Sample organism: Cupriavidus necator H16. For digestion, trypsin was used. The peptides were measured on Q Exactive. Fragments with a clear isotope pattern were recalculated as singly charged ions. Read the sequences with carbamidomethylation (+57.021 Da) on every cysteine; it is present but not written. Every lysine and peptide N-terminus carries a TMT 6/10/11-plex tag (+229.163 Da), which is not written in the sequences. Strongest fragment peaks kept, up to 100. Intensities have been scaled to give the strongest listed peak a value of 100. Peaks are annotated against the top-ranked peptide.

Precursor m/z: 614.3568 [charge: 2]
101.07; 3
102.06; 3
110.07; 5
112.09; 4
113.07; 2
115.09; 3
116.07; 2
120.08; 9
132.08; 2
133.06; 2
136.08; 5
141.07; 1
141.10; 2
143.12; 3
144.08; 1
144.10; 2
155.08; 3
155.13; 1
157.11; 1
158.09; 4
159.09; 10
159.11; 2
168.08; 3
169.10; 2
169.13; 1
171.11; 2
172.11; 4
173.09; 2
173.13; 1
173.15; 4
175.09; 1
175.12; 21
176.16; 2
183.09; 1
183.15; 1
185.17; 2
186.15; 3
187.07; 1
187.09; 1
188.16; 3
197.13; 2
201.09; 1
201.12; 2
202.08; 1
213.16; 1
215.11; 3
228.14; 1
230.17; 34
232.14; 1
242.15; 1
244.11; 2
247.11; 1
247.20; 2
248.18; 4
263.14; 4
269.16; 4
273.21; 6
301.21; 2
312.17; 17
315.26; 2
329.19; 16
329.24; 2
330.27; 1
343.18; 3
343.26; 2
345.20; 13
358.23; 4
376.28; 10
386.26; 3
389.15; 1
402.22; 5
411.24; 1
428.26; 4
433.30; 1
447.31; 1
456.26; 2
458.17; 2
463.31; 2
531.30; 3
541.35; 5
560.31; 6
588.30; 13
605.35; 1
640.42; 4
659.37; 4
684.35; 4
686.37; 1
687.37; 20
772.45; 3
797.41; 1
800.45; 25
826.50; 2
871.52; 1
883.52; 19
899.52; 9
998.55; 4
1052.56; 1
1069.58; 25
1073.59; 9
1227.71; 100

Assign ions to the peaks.
175.12 is y1 +R, 232.14 is y2 +G, 329.19 is y3 +P, 428.26 is y4 +V, 541.35 is y5 +L, 640.42 is y6 +V, 826.50 is y7 +W, 883.52 is y8 +G, 345.20 is b1 +D, 402.22 is b2 +G, 588.30 is b3 +W, 687.37 is b4 +V, 800.45 is b5 +L, 899.52 is b6 +V, 157.11 is y1-H2O, 158.09 is y1-NH3, 215.11 is y2-NH3, 312.17 is y3-NH3, 411.24 is y4-NH3, 560.31 is a3, 659.37 is a4, 871.52 is a6, 605.35 is p-H2O(2+), 1227.71 is p, 343.18 is int GWV, 456.26 is int GWVL, 112.09 is immonium R-NH3, 159.09 is immonium W, 230.17 is cleaved tag

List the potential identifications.
DGWVLVPGR
Posterior probability: 99%
Other possibilities: none found